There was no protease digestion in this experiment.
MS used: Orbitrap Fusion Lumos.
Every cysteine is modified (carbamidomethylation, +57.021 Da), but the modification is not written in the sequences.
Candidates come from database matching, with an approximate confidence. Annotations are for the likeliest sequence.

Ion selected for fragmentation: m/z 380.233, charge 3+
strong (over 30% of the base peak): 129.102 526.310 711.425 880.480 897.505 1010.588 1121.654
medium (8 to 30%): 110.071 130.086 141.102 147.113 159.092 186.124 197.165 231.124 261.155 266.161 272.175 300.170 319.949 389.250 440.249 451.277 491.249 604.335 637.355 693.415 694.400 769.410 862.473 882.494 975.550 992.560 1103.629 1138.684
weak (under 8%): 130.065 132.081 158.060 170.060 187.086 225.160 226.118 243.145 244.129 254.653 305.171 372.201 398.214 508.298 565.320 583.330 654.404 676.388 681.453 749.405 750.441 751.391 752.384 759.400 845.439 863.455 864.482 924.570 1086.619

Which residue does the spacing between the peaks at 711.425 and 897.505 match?
The step is 186.080; tryptophan (W) has residue mass 186.079 and matches it.

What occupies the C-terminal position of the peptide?
Lysine, written K.

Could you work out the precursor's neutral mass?
1137.677 Da, the result of (m/z minus 1.00728) times 3.

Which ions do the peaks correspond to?
  110.07 imm. H
  129.10 y1-H2O
  130.09 y1-NH3
  147.11 y1
  159.09 imm. W
  186.12 GK internal
  225.16 b2-NH3
  243.15 b4++
  244.13 y2-NH3
  261.16 y2
  266.16 KH internal
  272.18 LW-CO internal
  300.17 LW internal
  372.20 WGK internal
  389.25 y3
  451.28 GKHK internal
  508.30 y4-H2O
  526.31 y4
  654.40 y5
  694.40 y6-NH3
  711.43 y6
  750.44 b6
  880.48 y7-NH3
  897.51 y7
  975.55 b8-NH3
  1010.59 y8
  1138.68 parent

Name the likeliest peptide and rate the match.
KLWGKHKNK (prob. 99%)

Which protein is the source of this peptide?
ETS-related transcription factor Elf-2 (ELF2, Q15723), residues 248 to 256.

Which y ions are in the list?
y1, y2, y3, y4, y5, y6, y7 and y8.

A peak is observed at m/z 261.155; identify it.
The identity of the m/z 261.155 peak is y2: the last 2 residues (NK), charge 1+.

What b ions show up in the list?
b4 and b6.